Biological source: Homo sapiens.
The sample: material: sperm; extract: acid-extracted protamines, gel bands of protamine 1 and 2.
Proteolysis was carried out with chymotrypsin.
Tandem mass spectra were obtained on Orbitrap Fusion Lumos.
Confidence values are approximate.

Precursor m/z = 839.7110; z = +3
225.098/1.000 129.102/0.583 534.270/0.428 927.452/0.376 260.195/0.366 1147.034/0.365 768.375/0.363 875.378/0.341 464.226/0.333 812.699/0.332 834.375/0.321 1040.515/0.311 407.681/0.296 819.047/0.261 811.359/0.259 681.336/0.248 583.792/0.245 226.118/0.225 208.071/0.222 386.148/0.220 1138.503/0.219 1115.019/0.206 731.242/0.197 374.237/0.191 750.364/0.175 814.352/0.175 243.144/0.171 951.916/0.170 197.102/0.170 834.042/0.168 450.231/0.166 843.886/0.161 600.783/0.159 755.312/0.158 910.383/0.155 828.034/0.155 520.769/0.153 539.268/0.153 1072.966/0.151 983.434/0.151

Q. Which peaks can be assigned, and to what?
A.
* 260.195 = y2 +KI
* 374.237 = y3 +N
* 534.270 = y4 +C(cam)
* 681.336 = y5 +F
* 768.375 = y6 +S
* 583.792 = y9++ +RNQ
* 1147.034 = y18++
* 225.098 = b2 +SH
* 539.268 = b5 +GTR
* 814.352 = b7 +M(ox)Q
* 407.681 = b7++
* 927.452 = b8 +I
* 464.226 = b8++
* 1040.515 = b9 +I
* 520.769 = b9++
* 600.783 = b10++ +C(cam)
* 811.359 = b13++ +C(triox)RN
* 875.378 = b14++ +Q
* 750.364 = y6-H2O
* 843.886 = y13-NH3++
* 1115.019 = y18-CH4SO++
* 1138.503 = y18-NH3++
* 910.383 = b15-NH3++
* 983.434 = b16-H2O++
* 197.102 = a2
* 834.042 = parent-NH3+++
* 243.144 = int(NK)
* 834.375 = parent-NH3+++ M+1

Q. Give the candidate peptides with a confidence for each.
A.
1. SHGTRM(ox)QIIC(cam)C(triox)RNQSFC(cam)NKI: highly likely, 85%

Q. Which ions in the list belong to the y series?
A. y2, y3, y4, y5, y6, y9 and y18.